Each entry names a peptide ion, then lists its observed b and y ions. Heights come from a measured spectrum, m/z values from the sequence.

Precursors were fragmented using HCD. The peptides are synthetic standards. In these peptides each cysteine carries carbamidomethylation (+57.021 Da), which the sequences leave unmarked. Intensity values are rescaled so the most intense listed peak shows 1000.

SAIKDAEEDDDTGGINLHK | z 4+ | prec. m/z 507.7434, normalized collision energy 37
> 147.113;360 y_1
> 159.076;700 b_2
> 258.145;50 b_5++
> 272.160;50 b_3
> 284.172;740 y_2
> 312.695;30 y_5++
> 341.206;90 y_6++
> 369.716;200 y_7++
> 397.256;190 y_3
> 400.255;60 b_4
> 420.240;220 y_8++
> 477.754;60 y_9++
> 511.299;570 y_4
> 515.282;140 b_5
> 586.320;230 b_6
> 592.781;80 y_11++
> 624.383;150 y_5
> 681.404;390 y_6
> 715.362;180 b_7
> 738.426;1000 y_7
> 839.473;290 y_8
> 954.500;150 y_9
> 959.432;20 b_9
> 1069.527;50 y_10
> 1184.554;60 y_11

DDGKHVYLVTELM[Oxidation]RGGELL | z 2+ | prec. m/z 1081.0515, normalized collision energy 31
> 416.178;80 b_4
> 553.237;190 b_5
> 644.373;90 y_6
> 652.305;1000 b_6
> 791.408;100 y_7
> 815.368;350 b_7
> 873.466;230 y_15++
> 904.492;140 y_8
> 928.452;350 b_8
> 958.962;250 b_17++
> 966.025;290 y_17++
> 1023.538;350 y_18++
> 1027.521;310 b_9
> 1134.582;380 y_10
> 1233.651;230 y_11
> 1346.735;180 y_12
> 1509.798;220 y_13

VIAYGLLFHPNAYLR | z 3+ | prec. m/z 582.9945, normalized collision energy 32
> 175.119;50 y_1
> 213.160;410 b_2
> 284.197;180 b_3
> 367.203;30 y_6++
> 435.733;130 y_7++
> 447.260;30 b_4
> 451.266;10 y_3
> 509.267;80 y_8++
> 522.303;20 y_4
> 565.809;140 y_9++
> 622.351;70 y_10++
> 636.346;40 y_5
> 650.862;360 y_11++
> 732.393;390 y_12++
> 733.399;1000 y_6
> 767.912;940 y_13++
> 824.454;70 y_14++
> 870.458;500 y_7
> 1017.526;410 y_8
> 1130.611;180 y_9
> 1243.695;20 y_10
> 1300.716;60 y_11

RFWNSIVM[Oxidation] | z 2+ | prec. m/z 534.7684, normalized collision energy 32
> 166.053;1000 y_1
> 265.122;460 y_2
> 302.653;10 b_4++
> 304.177;20 b_2
> 346.169;30 b_5++
> 490.256;30 b_3
> 604.299;110 b_4
> 691.331;450 b_5
> 804.415;490 b_6
> 903.484;340 b_7

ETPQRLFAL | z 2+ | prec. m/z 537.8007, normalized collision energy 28
> 132.102;120 y_1
> 203.139;150 y_2
> 231.098;100 b_2
> 350.207;20 y_3
> 422.756;1000 y_7++
> 436.735;10 b_7++
> 472.253;30 b_8++
> 473.279;20 y_8++
> 612.310;20 b_5
> 619.393;60 y_5
> 725.394;30 b_6
> 747.451;50 y_6
> 844.504;490 y_7
> 872.462;70 b_7
> 943.500;30 b_8

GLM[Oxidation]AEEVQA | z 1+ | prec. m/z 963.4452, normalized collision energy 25
> 218.114;60 y_2
> 317.182;30 y_3
> 318.148;190 b_3
> 389.185;150 b_4
> 446.225;40 y_4
> 518.228;330 b_5
> 575.267;40 y_5
> 646.304;50 y_6
> 647.271;660 b_6
> 746.339;1000 b_7
> 793.340;40 y_7
> 874.398;270 b_8

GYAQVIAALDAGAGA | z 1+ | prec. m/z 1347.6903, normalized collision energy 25
> 346.172;20 y_5
> 420.188;40 b_4
> 461.199;20 y_6
> 519.256;170 b_5
> 574.283;70 y_7
> 632.340;290 b_6
> 645.320;200 y_8
> 703.377;440 b_7
> 716.357;330 y_9
> 774.414;900 b_8
> 829.441;200 y_10
> 887.499;960 b_9
> 928.510;40 y_11
> 1002.525;500 b_10
> 1056.568;70 y_12
> 1073.563;790 b_11
> 1127.605;20 y_13
> 1130.584;540 b_12
> 1201.621;1000 b_13
> 1258.643;310 b_14

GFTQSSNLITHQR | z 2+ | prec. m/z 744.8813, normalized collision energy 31
> 175.119;130 y_1
> 205.097;290 b_2
> 303.178;230 y_2
> 306.145;160 b_3
> 434.203;10 b_4
> 440.236;310 y_3
> 441.251;30 y_7++
> 484.767;30 y_8++
> 521.235;40 b_5
> 528.283;80 y_9++
> 541.284;820 y_4
> 592.313;130 y_10++
> 642.836;360 y_11++
> 654.368;460 y_5
> 716.371;40 y_12++
> 767.452;240 y_6
> 835.394;70 b_8
> 881.495;300 y_7
> 948.479;20 b_9
> 968.527;530 y_8
> 1055.559;1000 y_9
> 1183.618;280 y_10
> 1186.585;30 b_11
> 1284.666;130 y_11
> 1314.644;20 b_12

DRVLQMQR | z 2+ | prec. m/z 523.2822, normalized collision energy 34
> 175.119;270 y_1
> 272.135;70 b_2
> 303.178;30 y_2
> 306.677;20 b_5++
> 338.184;10 y_5++
> 371.204;20 b_3
> 434.218;60 y_3
> 465.769;1000 y_7++
> 484.288;60 b_4
> 562.277;110 y_4
> 612.346;90 b_5
> 675.361;130 y_5
> 743.387;60 b_6
> 774.429;120 y_6
> 871.445;60 b_7